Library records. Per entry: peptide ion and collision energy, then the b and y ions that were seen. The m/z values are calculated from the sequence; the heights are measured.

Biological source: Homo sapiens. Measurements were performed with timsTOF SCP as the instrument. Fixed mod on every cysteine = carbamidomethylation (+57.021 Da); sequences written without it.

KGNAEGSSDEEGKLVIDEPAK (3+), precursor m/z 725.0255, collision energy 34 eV
300.167=49 b3
444.245=55 y4
500.246=28 b5
535.316=100 y10(2+)
557.268=49 b6
559.272=30 y5
599.838=69 y11(2+)
644.300=27 b7
645.284=62 b13(2+)
664.359=37 y12(2+)
672.356=32 y6
701.826=40 b14(2+)
771.425=40 y7
846.359=20 b9
865.416=24 b17(2+)
937.455=36 y18(2+)
975.401=37 b10
1022.987=69 y20(2+)
1104.444=24 b11
1161.465=39 b12

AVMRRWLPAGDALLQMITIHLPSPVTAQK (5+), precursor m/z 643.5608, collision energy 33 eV
275.171=32 y2
346.208=61 y3
414.235=80 y8(2+)
447.256=42 y4
539.306=28 y10(2+)
541.308=51 b9(2+)
627.332=100 b11(2+)
643.377=53 y6
646.372=49 y12(2+)
662.851=66 b12(2+)
702.914=61 y13(2+)
719.393=89 b13(2+)
768.434=39 y14(2+)
775.935=65 b14(2+)
827.462=75 y8
832.464=76 y15(2+)
839.964=91 b15(2+)
905.484=22 b16(2+)
940.546=35 y9

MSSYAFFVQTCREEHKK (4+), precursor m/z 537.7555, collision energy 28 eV
275.208=12 y2
306.112=15 b3
412.267=13 y3
413.730=16 y6(2+)
469.175=13 b4
493.745=30 y7(2+)
540.212=31 b5
541.309=9 y4
544.269=26 y8(2+)
608.299=43 y9(2+)
657.833=100 y10(2+)
670.352=9 y5
687.281=8 b6
731.367=48 y11(2+)
804.901=27 y12(2+)
826.453=7 y6
834.349=3 b7
840.420=20 y13(2+)
921.951=12 y14(2+)
986.484=10 y7
1087.531=10 y8
1215.590=8 y9

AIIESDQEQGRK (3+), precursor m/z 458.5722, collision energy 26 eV
373.201=33 y6(2+)
430.715=50 y7(2+)
474.231=63 y8(2+)
488.294=45 y4
538.752=32 y9(2+)
595.294=100 y10(2+)
745.395=22 y6
860.422=34 y7
947.454=23 y8
1076.497=39 y9